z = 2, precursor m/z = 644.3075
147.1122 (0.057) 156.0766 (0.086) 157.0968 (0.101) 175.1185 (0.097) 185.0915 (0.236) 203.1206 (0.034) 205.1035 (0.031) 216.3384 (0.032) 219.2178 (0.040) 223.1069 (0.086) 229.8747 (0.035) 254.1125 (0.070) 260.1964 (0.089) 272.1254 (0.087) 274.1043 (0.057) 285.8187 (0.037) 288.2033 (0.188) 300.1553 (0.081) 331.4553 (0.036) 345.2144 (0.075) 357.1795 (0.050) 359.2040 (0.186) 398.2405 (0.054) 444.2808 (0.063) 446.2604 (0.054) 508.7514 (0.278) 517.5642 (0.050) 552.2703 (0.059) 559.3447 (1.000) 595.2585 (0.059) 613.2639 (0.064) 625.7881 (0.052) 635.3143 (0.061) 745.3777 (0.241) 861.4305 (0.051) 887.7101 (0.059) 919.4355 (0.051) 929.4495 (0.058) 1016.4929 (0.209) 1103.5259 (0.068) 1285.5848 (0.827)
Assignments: {"y1+ +H": 156.0766, "y7+": 745.3777, "y9+ +SS": 919.4355, "y10+ +P": 1016.4929, "y10++": 508.7514, "y11+ +S": 1103.5259, "y11++": 552.2703, "b2+ +SP": 185.0915, "b3+ +S": 272.1254, "b3-H2O+": 254.1125, "a2+": 157.0968}
Possible identities:
1. SPSPSSPAAVNHH | 90%
Modified residues: none | Precursor error: +0.1 ppm | Bonds covered: 5 of 12 | Observed mass: 1286.600 Da

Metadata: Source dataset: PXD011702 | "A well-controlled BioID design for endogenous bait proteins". The sample was sourced from Homo sapiens. Conditions of this sample: strain: HCT116; material: cells; treatment: doxorubicin and biotin; dose: doxorubicin 1 µM; biotin 50 µM; time: 24 h; medium: McCoy's 5A with dialyzed FBS; extract: streptavidin enrichment of biotinylated proteins. The protein sample was treated with trypsin for digestion. Instrument: Q Exactive. These are deconvoluted peaks, so an ion of higher charge, the precursor included, can appear at its 1+ m/z.